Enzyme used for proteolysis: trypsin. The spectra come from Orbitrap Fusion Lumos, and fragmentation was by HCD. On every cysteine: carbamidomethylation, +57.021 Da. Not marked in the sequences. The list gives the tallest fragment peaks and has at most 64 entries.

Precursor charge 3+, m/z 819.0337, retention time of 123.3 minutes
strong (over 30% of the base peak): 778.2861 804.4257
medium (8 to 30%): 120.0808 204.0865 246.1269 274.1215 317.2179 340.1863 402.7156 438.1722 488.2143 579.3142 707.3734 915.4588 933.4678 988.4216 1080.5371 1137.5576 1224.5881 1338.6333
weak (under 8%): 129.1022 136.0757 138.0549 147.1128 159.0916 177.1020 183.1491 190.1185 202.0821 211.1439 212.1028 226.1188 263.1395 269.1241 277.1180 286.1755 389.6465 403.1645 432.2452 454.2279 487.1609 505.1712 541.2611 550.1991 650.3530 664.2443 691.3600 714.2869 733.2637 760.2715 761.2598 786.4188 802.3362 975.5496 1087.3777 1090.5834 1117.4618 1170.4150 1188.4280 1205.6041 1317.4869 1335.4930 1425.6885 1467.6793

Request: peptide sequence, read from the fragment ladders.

The precursor has m/z 819.0337 and charge 3+, which gives a neutral mass of 2454.079 Da.

y fragments, read from the C-terminus, starting with one water and one proton (19.018):
y1 147.1128: +128.0950 = K
y3 317.2179: +170.1051 = tentatively A + V, or G + L/I, order unknown
y4 432.2452: +115.0273 = D
y5 579.3142: +147.0690 = F
y6 650.3530: +71.0388 = A
y7 707.3734: +57.0204 = G
y8 804.4257: +97.0523 = P
y9 933.4678: +129.0421 = E
y10 1080.5371: +147.0693 = F
y11 1137.5576: +57.0205 = G
y12 1224.5881: +87.0305 = S
y13 1338.6333: +114.0452 = N
y14 1467.6793: +129.0460 = E
Going from the last y ion to the whole peptide (MH+): 987.41 = unidentified residues

b ladder from the N-terminus, baseline proton = 1.007:
b2 274.1215: +273.1142 = tentatively C(+57.02) + L/I, or S + W, order unknown
b3 403.1645: +129.0430 = E
b4 550.1991: +147.0346 = M(+15.99)
b ion 664.2443: +114.0452 = maybe N, or G + G
b ion 778.2861: +114.0418 = N
b ion 988.4216: +210.1355 = tentatively L/I + P, order unknown
b ion 1117.4618: +129.0402 = E

From these steps alone: (273.1142 Da)EM[Oxidation](114.0452 Da)N(210.1355 Da)ENSGFEPGAFD(170.1051 Da)K.

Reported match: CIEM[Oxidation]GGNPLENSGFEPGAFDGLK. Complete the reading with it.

- C[Carbamidomethyl]I: calculated 273.115, observed 273.1142
- GG: calculated 114.043, observed 114.0452
- PL: calculated 210.137, observed 210.1355
- GL: calculated 170.106, observed 170.1051
Peptide mass: 2454.083 Da (calculated).

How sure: 99%
Annotated peaks:
imm F: 120.0808
y1-H2O: 129.1022
y1: 147.1128
internal-PL-CO: 183.1491
internal-NS: 202.0821
internal-PL: 211.1439
internal-NP: 212.1028
internal-PGA: 226.1188
a2: 246.1269
internal-GNP: 269.1241
b2: 274.1215
internal-FE: 277.1180
y3: 317.2179
internal-PLE: 340.1863
y8 2+: 402.7156
b3: 403.1645
y4: 432.2452
internal-NPLE: 454.2279
internal-PGAFD: 488.2143
internal-PLENS: 541.2611
b4: 550.1991
y5: 579.3142
y6: 650.3530
b6: 664.2443
y7: 707.3734
b7-CH4SO: 714.2869
b7-H2O: 760.2715
b7-NH3: 761.2598
b7: 778.2861
y8-H2O: 786.4188
y8: 804.4257
y9-H2O: 915.4588
y9: 933.4678
b9: 988.4216
y10: 1080.5371
b10: 1117.4618
y11: 1137.5576
y12: 1224.5881
y13: 1338.6333
y14: 1467.6793